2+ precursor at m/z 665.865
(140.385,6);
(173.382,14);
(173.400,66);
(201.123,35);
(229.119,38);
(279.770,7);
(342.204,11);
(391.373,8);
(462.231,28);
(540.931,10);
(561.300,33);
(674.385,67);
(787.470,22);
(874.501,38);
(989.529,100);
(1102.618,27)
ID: DLIDSILVATDR
Reliability: very strong
Formula: C57H99N15O21 | Theoretical neutral mass: 1329.7140 Da | Share of listed intensity explained: 78% | Backbone bonds with an ion: 7 of 11 | Source protein: Transposase DDE domain protein (FEAC_25680, A0A0D8FRS7) | Protein positions: 31-42 | Order not shown by the fragments: D1-L2, A9-R12
Explained peaks: 462.231 y4; 561.300 y5; 674.385 y6; 787.470 y7; 874.501 y8; 989.529 y9; 1102.618 y10; 229.119 b2; 342.204 b3; 201.123 a2

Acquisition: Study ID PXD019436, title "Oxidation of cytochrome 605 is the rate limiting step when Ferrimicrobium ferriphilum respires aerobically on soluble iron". The sample material stems from Ferrimicrobium acidiphilum DSM 19497. Recorded for this sample: run type: fraction series; strain: DSM 19497; material: cells; fraction: basic reverse phase fraction 10. Enzyme: trypsin. For these measurements the instrument was Orbitrap Fusion and fragmentation was done by HCD.